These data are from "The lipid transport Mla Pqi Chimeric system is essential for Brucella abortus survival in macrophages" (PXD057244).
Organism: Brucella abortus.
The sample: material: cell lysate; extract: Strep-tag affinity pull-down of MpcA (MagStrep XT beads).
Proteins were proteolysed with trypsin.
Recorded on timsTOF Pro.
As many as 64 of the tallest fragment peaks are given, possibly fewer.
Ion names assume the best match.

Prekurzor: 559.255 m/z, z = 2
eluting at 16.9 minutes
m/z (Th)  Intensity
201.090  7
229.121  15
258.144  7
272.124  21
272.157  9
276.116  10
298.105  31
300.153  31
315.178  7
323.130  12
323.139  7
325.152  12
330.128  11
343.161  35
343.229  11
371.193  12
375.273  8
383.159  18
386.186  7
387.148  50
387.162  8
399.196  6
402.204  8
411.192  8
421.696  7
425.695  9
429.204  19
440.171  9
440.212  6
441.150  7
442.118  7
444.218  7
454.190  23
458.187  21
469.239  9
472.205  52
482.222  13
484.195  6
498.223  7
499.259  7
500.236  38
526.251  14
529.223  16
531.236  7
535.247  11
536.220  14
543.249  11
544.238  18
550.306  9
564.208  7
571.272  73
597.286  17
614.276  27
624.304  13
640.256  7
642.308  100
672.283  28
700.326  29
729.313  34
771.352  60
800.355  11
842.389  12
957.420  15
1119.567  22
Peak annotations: 229.121 b2 | 272.124 int(AEA) | 272.157 a3 | 276.116 y3 | 300.153 b3 | 330.128 int(EAE) | 343.161 int(AEAA) | 387.148 int(AEAD) | 411.192 b4-H2O | 429.204 b4 | 458.187 y5-H2O | 482.222 b5-H2O | 500.236 b5 | 529.223 y6-H2O | 571.272 b6 | 624.304 b7-H2O | 642.308 b7 | 771.352 b8 | 800.355 y9-H2O | 842.389 b9 | 957.420 b10
Best match: VEAEAAAEADAA [secure]
Modified residues: none | Chemical formula: C45H72N12O21 | Calculated mass: 1116.4935 Da | Intensity explained: 50% | Bond coverage: 9 of 11 | Precursor neutral mass: 1116.495 Da